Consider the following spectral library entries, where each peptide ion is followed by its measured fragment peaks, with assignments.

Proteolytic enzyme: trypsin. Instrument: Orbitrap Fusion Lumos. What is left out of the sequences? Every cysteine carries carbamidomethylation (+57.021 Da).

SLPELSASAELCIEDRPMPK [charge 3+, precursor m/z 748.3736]
Mz = 2042.985 intensity = 0.546 annotation = y18 / Mz = 2024.973 intensity = 0.109 annotation = y18-H2O / Mz = 1945.935 intensity = 0.503 annotation = y17 /
Mz = 1928.919 intensity = 0.153 annotation = y17-NH3 / Mz = 1816.885 intensity = 1.000 annotation = y16 / Mz = 1703.806 intensity = 0.929 annotation = y15 /
Mz = 1616.773 intensity = 0.357 annotation = y14 / Mz = 1545.737 intensity = 0.192 annotation = y13 / Mz = 1460.629 intensity = 0.093 /
Mz = 1458.715 intensity = 0.163 / Mz = 1458.702 intensity = 0.160 annotation = y12 / Mz = 1425.579 intensity = 0.072 /
Mz = 1387.664 intensity = 0.436 annotation = y11 / Mz = 1277.558 intensity = 0.147 / Mz = 1259.606 intensity = 0.272 /
Mz = 1258.619 intensity = 0.260 / Mz = 1178.496 intensity = 0.368 / Mz = 1145.542 intensity = 0.750 annotation = y9 /
Mz = 1077.445 intensity = 0.208 / Mz = 1017.451 intensity = 0.056 / Mz = 985.514 intensity = 0.379 annotation = y8 /
Mz = 931.366 intensity = 0.055 / Mz = 930.383 intensity = 0.155 / Mz = 872.427 intensity = 0.428 annotation = y7 /
Mz = 828.456 intensity = 0.073 / Mz = 815.357 intensity = 0.084 / Mz = 785.371 intensity = 0.063 /
Mz = 773.372 intensity = 0.198 annotation = y13(2+) / Mz = 743.385 intensity = 0.201 annotation = y6 / Mz = 741.419 intensity = 0.059 /
Mz = 731.278 intensity = 0.058 / Mz = 700.324 intensity = 0.145 / Mz = 681.670 intensity = 0.099 annotation = y18(3+) /
Mz = 630.330 intensity = 0.085 / Mz = 630.210 intensity = 0.054 / Mz = 628.359 intensity = 0.449 annotation = y5 /
Mz = 600.348 intensity = 0.089 / Mz = 589.752 intensity = 0.064 / Mz = 559.268 intensity = 0.055 /
Mz = 480.243 intensity = 0.061 / Mz = 472.258 intensity = 0.084 annotation = y4 / Mz = 446.187 intensity = 0.074 /
Mz = 427.217 intensity = 0.097 annotation = b4 / Mz = 409.209 intensity = 0.128 annotation = b4-H2O / Mz = 383.193 intensity = 0.057 /
Mz = 340.187 intensity = 0.333 annotation = int LPE / Mz = 299.137 intensity = 0.061 / Mz = 293.127 intensity = 0.057 /
Mz = 288.118 intensity = 0.063 annotation = int SAE / Mz = 262.139 intensity = 0.054 / Mz = 244.165 intensity = 0.367 annotation = y2 /
Mz = 227.102 intensity = 0.976 annotation = int PE / Mz = 219.112 intensity = 0.371 / Mz = 215.139 intensity = 0.070 /
Mz = 201.123 intensity = 0.267 annotation = b2 / Mz = 201.087 intensity = 0.054 annotation = int AE / Mz = 199.107 intensity = 0.518 annotation = int PE-CO /
Mz = 191.117 intensity = 0.364 / Mz = 173.128 intensity = 0.930 annotation = a2 / Mz = 159.076 intensity = 0.063 annotation = int SA /
Mz = 147.112 intensity = 0.115 annotation = y1 / Mz = 133.043 intensity = 0.057 annotation = imm(C(cam)) / Mz = 129.102 intensity = 0.089 annotation = y1-H2O /
Mz = 120.081 intensity = 0.192
Confidence: 99%

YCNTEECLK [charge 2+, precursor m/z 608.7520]
Mz = 1064.402 intensity = 0.022 / Mz = 1054.437 intensity = 0.092 / Mz = 1053.432 intensity = 0.049 annotation = y8 /
Mz = 1036.408 intensity = 0.207 annotation = y8-NH3 / Mz = 1017.456 intensity = 0.051 / Mz = 973.489 intensity = 0.027 /
Mz = 893.401 intensity = 0.777 annotation = y7 / Mz = 876.376 intensity = 0.227 annotation = y7-NH3 / Mz = 875.391 intensity = 0.063 annotation = y7-H2O /
Mz = 844.453 intensity = 0.026 / Mz = 801.384 intensity = 0.025 / Mz = 779.360 intensity = 0.292 annotation = y6 /
Mz = 761.355 intensity = 0.040 annotation = y6-H2O / Mz = 678.312 intensity = 0.189 annotation = y5 / Mz = 673.324 intensity = 0.036 /
Mz = 660.301 intensity = 0.065 annotation = y5-H2O / Mz = 634.211 intensity = 0.051 / Mz = 617.189 intensity = 0.035 /
Mz = 616.202 intensity = 0.021 / Mz = 590.302 intensity = 0.022 / Mz = 572.277 intensity = 0.079 /
Mz = 549.269 intensity = 0.194 annotation = y4 / Mz = 531.259 intensity = 0.060 annotation = y4-H2O / Mz = 520.171 intensity = 0.030 annotation = int TEEC /
Mz = 518.214 intensity = 0.037 annotation = y8-H2O(2+) / Mz = 510.196 intensity = 0.045 / Mz = 509.702 intensity = 0.038 /
Mz = 493.287 intensity = 0.023 / Mz = 474.182 intensity = 0.037 annotation = int NTEE / Mz = 438.142 intensity = 0.022 annotation = b3 /
Mz = 420.227 intensity = 0.212 annotation = y3 / Mz = 419.121 intensity = 0.029 annotation = int EEC / Mz = 406.197 intensity = 0.073 /
Mz = 401.113 intensity = 0.024 annotation = int EEC-H2O / Mz = 364.148 intensity = 0.029 / Mz = 349.123 intensity = 0.037 /
Mz = 333.141 intensity = 0.021 / Mz = 331.112 intensity = 0.058 / Mz = 330.111 intensity = 0.029 /
Mz = 324.100 intensity = 0.238 annotation = b2 / Mz = 307.074 intensity = 0.114 / Mz = 296.106 intensity = 0.113 annotation = a2 /
Mz = 293.113 intensity = 0.029 / Mz = 277.154 intensity = 0.102 / Mz = 275.080 intensity = 0.060 annotation = int CN /
Mz = 274.122 intensity = 0.021 annotation = int CL / Mz = 260.196 intensity = 0.117 annotation = y2 / Mz = 258.055 intensity = 0.021 /
Mz = 249.159 intensity = 0.101 / Mz = 246.126 intensity = 0.024 annotation = int CL-CO / Mz = 230.059 intensity = 0.024 /
Mz = 217.081 intensity = 0.023 / Mz = 216.097 intensity = 0.051 annotation = int NT / Mz = 207.112 intensity = 0.102 /
Mz = 204.097 intensity = 0.022 / Mz = 181.097 intensity = 0.592 / Mz = 173.128 intensity = 0.059 /
Mz = 147.113 intensity = 0.107 annotation = y1 / Mz = 136.075 intensity = 1.000 annotation = imm(Y) / Mz = 133.060 intensity = 0.051 /
Mz = 133.043 intensity = 0.081 annotation = imm(C(cam)) / Mz = 130.086 intensity = 0.046 annotation = y1-NH3 / Mz = 129.102 intensity = 0.076 annotation = y1-H2O /
Mz = 119.049 intensity = 0.023
Confidence: 99%

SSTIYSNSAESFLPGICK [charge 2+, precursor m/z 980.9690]
Mz = 1572.715 intensity = 0.036 / Mz = 1409.667 intensity = 0.071 annotation = y13 / Mz = 1322.636 intensity = 0.027 annotation = y12 /
Mz = 1208.603 intensity = 0.038 annotation = y11 / Mz = 1121.556 intensity = 0.062 annotation = y10 / Mz = 1050.524 intensity = 0.049 annotation = y9 /
Mz = 959.476 intensity = 0.029 / Mz = 921.484 intensity = 0.068 annotation = y8 / Mz = 869.329 intensity = 0.013 /
Mz = 835.451 intensity = 0.014 / Mz = 834.468 intensity = 0.019 / Mz = 830.433 intensity = 0.034 /
Mz = 717.349 intensity = 0.021 / Mz = 705.284 intensity = 0.012 / Mz = 687.385 intensity = 0.132 annotation = y6 /
Mz = 669.372 intensity = 0.013 / Mz = 652.249 intensity = 0.016 / Mz = 604.268 intensity = 0.053 /
Mz = 574.301 intensity = 1.000 annotation = y5 / Mz = 556.290 intensity = 0.062 / Mz = 489.246 intensity = 0.047 /
Mz = 477.248 intensity = 0.064 annotation = y4 / Mz = 471.183 intensity = 0.014 / Mz = 452.176 intensity = 0.019 annotation = int YSNS /
Mz = 446.207 intensity = 0.058 / Mz = 428.196 intensity = 0.097 annotation = int PGIC / Mz = 420.228 intensity = 0.038 annotation = y3 /
Mz = 403.161 intensity = 0.019 / Mz = 400.200 intensity = 0.043 / Mz = 389.204 intensity = 0.031 annotation = b4 /
Mz = 371.192 intensity = 0.111 annotation = b4-H2O / Mz = 361.206 intensity = 0.025 annotation = a4 / Mz = 353.181 intensity = 0.014 /
Mz = 346.137 intensity = 0.015 / Mz = 343.197 intensity = 0.021 / Mz = 337.187 intensity = 0.025 /
Mz = 325.186 intensity = 0.023 / Mz = 307.143 intensity = 0.291 annotation = y2 / Mz = 290.114 intensity = 0.020 annotation = y2-NH3 /
Mz = 289.136 intensity = 0.031 / Mz = 276.118 intensity = 0.075 annotation = b3 / Mz = 270.103 intensity = 0.016 /
Mz = 268.166 intensity = 0.055 annotation = int LPG / Mz = 258.108 intensity = 0.310 annotation = b3-H2O / Mz = 251.101 intensity = 0.026 annotation = int YS /
Mz = 249.159 intensity = 0.020 / Mz = 246.156 intensity = 0.081 / Mz = 240.171 intensity = 0.018 /
Mz = 240.098 intensity = 0.125 / Mz = 230.113 intensity = 0.015 / Mz = 215.138 intensity = 0.026 annotation = int TI /
Mz = 212.103 intensity = 0.014 / Mz = 202.082 intensity = 0.018 annotation = int SN / Mz = 197.128 intensity = 0.012 annotation = int TI-H2O /
Mz = 187.144 intensity = 0.040 annotation = int TI-CO / Mz = 178.211 intensity = 0.014 / Mz = 175.119 intensity = 0.027 /
Mz = 169.133 intensity = 0.021 / Mz = 157.060 intensity = 0.015 annotation = b2-H2O / Mz = 155.081 intensity = 0.039 annotation = int PG /
Mz = 147.112 intensity = 0.015 annotation = y1 / Mz = 136.076 intensity = 0.061 annotation = imm(Y) / Mz = 129.102 intensity = 0.015 annotation = y1-H2O /
Mz = 129.066 intensity = 0.018
Confidence: 99%

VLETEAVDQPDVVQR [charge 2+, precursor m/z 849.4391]
Mz = 1485.713 intensity = 0.141 annotation = y13 / Mz = 1467.701 intensity = 0.037 annotation = y13-H2O / Mz = 1356.670 intensity = 0.258 annotation = y12 /
Mz = 1255.623 intensity = 0.246 annotation = y11 / Mz = 1237.603 intensity = 0.058 annotation = y11-H2O / Mz = 1126.583 intensity = 0.677 annotation = y10 /
Mz = 1056.545 intensity = 0.156 / Mz = 956.478 intensity = 1.000 annotation = y8 / Mz = 939.443 intensity = 0.048 annotation = y8-NH3 /
Mz = 841.450 intensity = 0.798 annotation = y7 / Mz = 824.425 intensity = 0.228 annotation = y7-NH3 / Mz = 823.439 intensity = 0.079 annotation = y7-H2O /
Mz = 713.392 intensity = 0.840 annotation = y6 / Mz = 696.365 intensity = 0.074 annotation = y6-NH3 / Mz = 643.330 intensity = 0.096 annotation = b6 /
Mz = 625.318 intensity = 0.091 annotation = b6-H2O / Mz = 616.345 intensity = 0.060 annotation = y5 / Mz = 598.308 intensity = 0.055 /
Mz = 572.289 intensity = 0.040 annotation = b5 / Mz = 554.282 intensity = 0.047 annotation = b5-H2O / Mz = 544.266 intensity = 0.045 /
Mz = 530.242 intensity = 0.063 / Mz = 527.267 intensity = 0.029 / Mz = 526.252 intensity = 0.032 /
Mz = 514.287 intensity = 0.038 / Mz = 512.233 intensity = 0.039 / Mz = 501.314 intensity = 0.431 annotation = y4 /
Mz = 473.224 intensity = 0.029 annotation = int LETE / Mz = 462.251 intensity = 0.032 / Mz = 455.213 intensity = 0.049 /
Mz = 443.247 intensity = 0.046 annotation = b4 / Mz = 431.174 intensity = 0.066 annotation = int ETEA / Mz = 425.238 intensity = 0.067 annotation = b4-H2O /
Mz = 413.167 intensity = 0.104 / Mz = 402.246 intensity = 0.177 annotation = y3 / Mz = 401.201 intensity = 0.054 annotation = int TEAV /
Mz = 395.153 intensity = 0.024 / Mz = 373.209 intensity = 0.030 / Mz = 360.141 intensity = 0.056 annotation = int ETE /
Mz = 344.180 intensity = 0.050 annotation = int LET / Mz = 342.201 intensity = 0.112 annotation = b3 / Mz = 342.130 intensity = 0.114 annotation = int ETE-H2O /
Mz = 330.165 intensity = 0.041 / Mz = 326.170 intensity = 0.065 annotation = int LET-H2O / Mz = 324.119 intensity = 0.035 /
Mz = 312.155 intensity = 0.082 annotation = int PDV / Mz = 303.176 intensity = 0.109 annotation = y2 / Mz = 302.134 intensity = 0.152 annotation = int TEA /
Mz = 300.156 intensity = 0.034 annotation = int EAV / Mz = 286.148 intensity = 0.040 annotation = y2-NH3 / Mz = 284.125 intensity = 0.030 annotation = int TEA-H2O /
Mz = 244.092 intensity = 0.036 annotation = int DQ / Mz = 243.133 intensity = 0.110 annotation = int LE / Mz = 231.097 intensity = 0.148 annotation = int ET /
Mz = 213.159 intensity = 0.357 annotation = b2 / Mz = 213.087 intensity = 0.140 annotation = int PD / Mz = 203.102 intensity = 0.032 annotation = int ET-CO /
Mz = 201.086 intensity = 0.064 annotation = int EA / Mz = 195.076 intensity = 0.030 / Mz = 185.164 intensity = 0.443 annotation = a2 /
Mz = 185.092 intensity = 0.036 annotation = int PD-CO / Mz = 178.190 intensity = 0.031 / Mz = 175.119 intensity = 0.180 annotation = y1 /
Mz = 102.055 intensity = 0.034 annotation = imm(E)
Confidence: 99%

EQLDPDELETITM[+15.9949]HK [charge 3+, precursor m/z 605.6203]
Mz = 1444.659 intensity = 0.042 annotation = y12 / Mz = 1329.632 intensity = 0.347 annotation = y11 / Mz = 1265.634 intensity = 0.107 annotation = y11-CH4SO /
Mz = 1232.568 intensity = 0.053 / Mz = 1117.547 intensity = 0.049 annotation = y9 / Mz = 1030.510 intensity = 0.103 /
Mz = 997.565 intensity = 1.000 / Mz = 988.507 intensity = 0.116 annotation = y8 / Mz = 931.445 intensity = 0.098 /
Mz = 924.512 intensity = 0.044 annotation = y8-CH4SO / Mz = 901.516 intensity = 0.152 / Mz = 900.515 intensity = 0.123 /
Mz = 875.426 intensity = 0.191 annotation = y7 / Mz = 857.417 intensity = 0.046 annotation = y7-H2O / Mz = 827.345 intensity = 0.059 annotation = b7 /
Mz = 816.419 intensity = 0.045 / Mz = 811.434 intensity = 0.087 annotation = y7-CH4SO / Mz = 794.430 intensity = 0.040 /
Mz = 787.490 intensity = 0.102 / Mz = 786.471 intensity = 0.125 / Mz = 746.385 intensity = 0.213 annotation = y6 /
Mz = 687.403 intensity = 0.327 / Mz = 682.388 intensity = 0.091 annotation = y6-CH4SO / Mz = 666.313 intensity = 0.064 /
Mz = 656.311 intensity = 0.048 annotation = y11-H2O(2+) / Mz = 645.342 intensity = 0.063 annotation = y5 / Mz = 584.253 intensity = 0.047 annotation = int PDELE /
Mz = 574.319 intensity = 0.255 / Mz = 570.241 intensity = 0.041 / Mz = 537.338 intensity = 0.051 /
Mz = 532.253 intensity = 0.159 annotation = y4 / Mz = 491.276 intensity = 0.047 / Mz = 468.266 intensity = 0.042 /
Mz = 461.235 intensity = 0.126 / Mz = 457.156 intensity = 0.064 annotation = int DPDE / Mz = 455.216 intensity = 0.069 annotation = int PDEL /
Mz = 443.223 intensity = 0.051 / Mz = 431.206 intensity = 0.039 annotation = y3 / Mz = 431.140 intensity = 0.047 /
Mz = 427.215 intensity = 0.044 / Mz = 424.255 intensity = 0.081 / Mz = 379.233 intensity = 0.060 /
Mz = 353.182 intensity = 0.040 annotation = b3-H2O / Mz = 342.129 intensity = 0.199 annotation = int PDE / Mz = 332.193 intensity = 0.070 /
Mz = 328.114 intensity = 0.047 annotation = int DPD / Mz = 311.171 intensity = 0.211 / Mz = 284.171 intensity = 0.068 annotation = y2 /
Mz = 258.108 intensity = 0.076 annotation = b2 / Mz = 240.097 intensity = 0.247 annotation = b2-H2O / Mz = 231.097 intensity = 0.087 /
Mz = 229.118 intensity = 0.053 / Mz = 217.136 intensity = 0.151 / Mz = 213.160 intensity = 0.103 /
Mz = 213.087 intensity = 0.131 / Mz = 212.103 intensity = 0.340 / Mz = 201.123 intensity = 0.047 /
Mz = 195.076 intensity = 0.041 / Mz = 185.165 intensity = 0.299 / Mz = 185.092 intensity = 0.050 /
Mz = 172.115 intensity = 0.052 / Mz = 129.066 intensity = 0.164 / Mz = 104.053 intensity = 0.040 annotation = imm(M) /
Mz = 102.055 intensity = 0.058 annotation = a1
Confidence: 99%